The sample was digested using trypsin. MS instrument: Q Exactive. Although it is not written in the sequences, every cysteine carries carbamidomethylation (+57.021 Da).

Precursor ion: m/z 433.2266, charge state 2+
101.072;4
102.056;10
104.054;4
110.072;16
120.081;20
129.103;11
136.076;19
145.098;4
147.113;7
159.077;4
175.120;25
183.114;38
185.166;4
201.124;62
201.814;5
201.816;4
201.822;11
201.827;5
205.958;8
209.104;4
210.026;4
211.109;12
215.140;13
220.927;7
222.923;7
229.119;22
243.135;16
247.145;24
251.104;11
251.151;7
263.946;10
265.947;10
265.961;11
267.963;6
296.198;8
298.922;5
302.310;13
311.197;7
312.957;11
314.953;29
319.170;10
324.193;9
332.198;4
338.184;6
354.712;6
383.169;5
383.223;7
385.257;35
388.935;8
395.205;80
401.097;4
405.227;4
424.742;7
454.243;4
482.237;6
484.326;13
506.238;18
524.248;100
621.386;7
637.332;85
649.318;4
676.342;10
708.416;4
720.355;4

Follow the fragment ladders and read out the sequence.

Taking the precursor at m/z 433.2266 with its charge of 2+, we get a neutral mass of 864.439 Da.

Series: y; read from: C-terminus; start: water plus a proton (19.018):
y1 175.120: +156.102 = R
y2 338.184: +163.064 = Y
y3 395.205: +57.021 = G
y4 524.248: +129.043 = E
y5 637.332: +113.084 = L/I
From the last y ion to the whole peptide (MH+): 228.11 = a gap, perhaps D + L/I, or E + V

Together the steps give [228.11 Da]LEGYR, with each open stretch written as its mass. Leu and Ile weigh the same, so both are written L.

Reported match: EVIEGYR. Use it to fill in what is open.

228.11 Da is EV, whose residues add up to 228.111.
Its calculated mass is 864.434 Da, and the precursor gives 864.439.

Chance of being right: 0.99
Fragment ions:
102.056 a1
136.076 immonium Y
175.120 y1
201.124 a2
211.109 b2-H2O
215.140 internal-IE-CO
229.119 b2
243.135 internal-IE
319.170 y5++
324.193 b3-H2O
338.184 y2
395.205 y3
506.238 y4-H2O
524.248 y4
637.332 y5